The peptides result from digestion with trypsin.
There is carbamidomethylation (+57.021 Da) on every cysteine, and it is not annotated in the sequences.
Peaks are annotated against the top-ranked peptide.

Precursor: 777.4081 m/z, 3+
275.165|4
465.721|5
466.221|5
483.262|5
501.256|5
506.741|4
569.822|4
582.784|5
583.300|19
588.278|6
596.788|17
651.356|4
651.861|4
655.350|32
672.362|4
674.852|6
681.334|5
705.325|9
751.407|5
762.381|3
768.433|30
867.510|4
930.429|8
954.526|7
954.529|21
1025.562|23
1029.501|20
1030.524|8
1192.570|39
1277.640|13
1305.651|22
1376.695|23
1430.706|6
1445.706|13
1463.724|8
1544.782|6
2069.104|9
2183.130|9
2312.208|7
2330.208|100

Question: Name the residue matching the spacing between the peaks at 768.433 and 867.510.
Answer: A difference of 99.077 is observed; it matches valine (V), residue mass 99.068.

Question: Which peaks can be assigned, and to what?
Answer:
y2 275.165
y4 483.262
y6 655.350
y7 768.433
y8 867.510
y9 954.529
y10 1025.562
y11++ 569.822
y12++ 651.356
y20 2069.104
y21 2183.130
b6 705.325
b9 930.429
b9++ 465.721
b10 1029.501
b11 1192.570
b11++ 596.788
b12 1305.651
b13 1376.695
b14 1463.724
y7-NH3 751.407
b10-NH3++ 506.741
b11-NH3++ 588.278
b14-H2O 1445.706
b15-H2O 1544.782
p 2330.208
b9++ isotope 466.221
y12++ isotope 651.861

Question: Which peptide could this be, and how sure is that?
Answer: FNGTERPGAVYLASVLATHAQK
P(correct): 99%

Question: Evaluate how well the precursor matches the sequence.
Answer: The calculated m/z is 777.4132, so the error is -6.6 ppm.

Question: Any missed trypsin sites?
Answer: The peptide contains none.